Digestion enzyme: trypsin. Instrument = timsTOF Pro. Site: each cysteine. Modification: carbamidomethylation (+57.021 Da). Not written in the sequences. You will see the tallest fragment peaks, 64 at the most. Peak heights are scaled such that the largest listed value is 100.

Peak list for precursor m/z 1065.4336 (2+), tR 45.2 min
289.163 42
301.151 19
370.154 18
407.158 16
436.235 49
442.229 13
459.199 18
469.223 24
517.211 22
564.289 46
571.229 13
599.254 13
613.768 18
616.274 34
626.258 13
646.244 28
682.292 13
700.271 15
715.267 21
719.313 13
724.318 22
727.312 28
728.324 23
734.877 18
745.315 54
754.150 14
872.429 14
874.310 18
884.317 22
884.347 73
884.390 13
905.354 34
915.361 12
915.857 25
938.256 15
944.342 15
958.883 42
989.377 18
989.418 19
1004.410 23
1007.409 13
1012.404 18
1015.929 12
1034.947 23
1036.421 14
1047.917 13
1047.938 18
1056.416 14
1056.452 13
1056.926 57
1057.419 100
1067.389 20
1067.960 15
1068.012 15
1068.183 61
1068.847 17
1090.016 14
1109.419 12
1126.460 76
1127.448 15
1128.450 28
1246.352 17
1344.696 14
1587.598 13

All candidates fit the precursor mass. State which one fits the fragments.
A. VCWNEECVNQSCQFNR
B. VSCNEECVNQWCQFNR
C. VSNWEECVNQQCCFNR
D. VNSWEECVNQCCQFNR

(D)
Matched b and y ion counts: 4 for A, 4 for B, 11 for C and 14 for D.

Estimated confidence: secure, 99%
Assignments: 289.163 (y2); 301.151 (b3); 436.235 (y3); 469.223 (b4-H2O); 564.289 (y4); 599.254 (b5-NH3); 616.274 (b5); 724.318 (y5); 727.312 (b6-H2O); 745.315 (b6); 884.347 (y6); 905.354 (b7); 915.361 (y13++); 915.857 (y13++ M+1); 958.883 (y14++); 1004.410 (b8); 1012.404 (y7); 1056.416 (prec-H2O++); 1056.926 (prec-NH3++); 1057.419 (prec-NH3++ M+1); 1109.419 (y8-NH3); 1126.460 (y8)